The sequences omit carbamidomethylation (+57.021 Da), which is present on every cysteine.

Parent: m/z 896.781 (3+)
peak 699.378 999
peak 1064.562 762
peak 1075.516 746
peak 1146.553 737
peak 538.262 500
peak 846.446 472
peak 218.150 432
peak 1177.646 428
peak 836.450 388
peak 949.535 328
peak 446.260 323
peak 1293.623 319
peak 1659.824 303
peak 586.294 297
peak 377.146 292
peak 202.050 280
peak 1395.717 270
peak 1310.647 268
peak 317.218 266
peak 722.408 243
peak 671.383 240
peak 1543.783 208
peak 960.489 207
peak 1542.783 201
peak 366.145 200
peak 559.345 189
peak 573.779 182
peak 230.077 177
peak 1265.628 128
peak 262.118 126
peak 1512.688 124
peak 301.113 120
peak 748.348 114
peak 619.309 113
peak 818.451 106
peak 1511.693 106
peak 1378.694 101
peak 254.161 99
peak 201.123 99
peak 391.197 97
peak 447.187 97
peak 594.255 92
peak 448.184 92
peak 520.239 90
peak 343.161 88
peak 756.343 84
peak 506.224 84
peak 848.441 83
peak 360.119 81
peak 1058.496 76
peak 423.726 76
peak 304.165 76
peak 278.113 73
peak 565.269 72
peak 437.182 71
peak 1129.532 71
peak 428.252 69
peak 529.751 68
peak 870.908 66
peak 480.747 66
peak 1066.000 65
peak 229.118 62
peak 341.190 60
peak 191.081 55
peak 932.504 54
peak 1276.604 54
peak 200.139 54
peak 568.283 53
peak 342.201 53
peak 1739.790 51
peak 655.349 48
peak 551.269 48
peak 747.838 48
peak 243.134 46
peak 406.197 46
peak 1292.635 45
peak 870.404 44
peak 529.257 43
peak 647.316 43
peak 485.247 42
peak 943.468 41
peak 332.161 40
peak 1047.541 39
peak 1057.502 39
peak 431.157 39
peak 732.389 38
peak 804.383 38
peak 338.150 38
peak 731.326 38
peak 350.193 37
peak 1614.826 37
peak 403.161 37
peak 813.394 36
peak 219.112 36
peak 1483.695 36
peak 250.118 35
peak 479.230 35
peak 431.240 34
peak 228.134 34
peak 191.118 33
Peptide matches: {"RPSSGTIFNDAFW(diox)LDLNYLEVAK": 0.90}
Mods: dioxidation on W13; Molecular formula: C123H182N30O38; Backbone bonds with an ion: 19 of 22; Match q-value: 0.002; Protein: Serine-protein kinase ATM (ATM, Q13315); Protein positions: 1921-1943; Measured neutral mass: 2687.321 Da
Interpreted peaks: 191.12 [int. AF-CO], 200.14 [y2-H2O], 201.12 [y2-NH3], 218.15 [y2], 219.11 [int. AF], 228.13 [int. LN], 229.12 [int. LD], 230.08 [int. ND], 243.13 [int. LE], 250.12 [int. NY-CO], 254.16 [b2], 262.12 [int. FN], 278.11 [int. NY], 301.11 [int. NDA], 304.17 [int. W(diox)L-CO], 317.22 [y3], 332.16 [int. W(diox)L], 338.15 [int. FW(diox)-CO], 341.19 [b3], 342.20 [int. LDL], 343.16 [int. DLN], 350.19 [b7^2], 366.15 [int. FW(diox)], 377.15 [int. FND], 391.20 [int. LNY], 406.20 [int. YLE], 423.73 [b8^2], 428.25 [y4-H2O], 437.18 [int. AFW(diox)], 446.26 [y4], 447.19 [int. W(diox)LD], 448.18 [int. FNDA], 479.23 [int. FW(diox)L], 480.75 [b9^2], 485.25 [b5], 506.22 [int. DLNY], 520.24 [int. NYLE], 529.26 [b10-H2O^2], 529.75 [b10-NH3^2], 538.26 [b10^2], 559.35 [y5], 565.27 [b11-NH3^2], 568.28 [b6-H2O], 573.78 [b11^2], 586.29 [b6], 594.26 [int. FW(diox)LD], 647.32 [b12^2], 671.38 [a7], 699.38 [b7], 722.41 [y6], 747.84 [b13-NH3^2], 756.34 [b13^2], 804.38 [b14-NH3^2], 818.45 [a8], 836.45 [y7], 846.45 [b8], 870.40 [b15^2], 870.91 [b15^2 13C], 932.50 [y8-NH3], 943.47 [b9-NH3], 949.54 [y8], 960.49 [b9], 1047.54 [y9-NH3], 1057.50 [b10-H2O], 1058.50 [b10-NH3], 1064.56 [y9], 1075.52 [b10], 1129.53 [b11-NH3], 1146.55 [b11], 1177.65 [y10], 1265.63 [a12], 1276.60 [b12-NH3], 1293.62 [b12], 1378.69 [y11-NH3], 1395.72 [y11], 1483.70 [a13], 1511.69 [b13], 1512.69 [b13 13C], 1542.78 [y12], 1543.78 [y12 13C], 1739.79 [b15]

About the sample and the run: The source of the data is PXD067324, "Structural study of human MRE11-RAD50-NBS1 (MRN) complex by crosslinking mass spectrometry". The sample was prepared from Homo sapiens. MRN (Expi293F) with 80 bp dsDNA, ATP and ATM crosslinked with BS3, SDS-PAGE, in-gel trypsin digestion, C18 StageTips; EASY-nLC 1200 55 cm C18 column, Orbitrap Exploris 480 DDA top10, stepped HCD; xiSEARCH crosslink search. Enzyme used for proteolysis: trypsin. Note that the instrument was Orbitrap Exploris 480. Processing: isotope clusters collapsed and converted to charge 1; other peaks left as measured.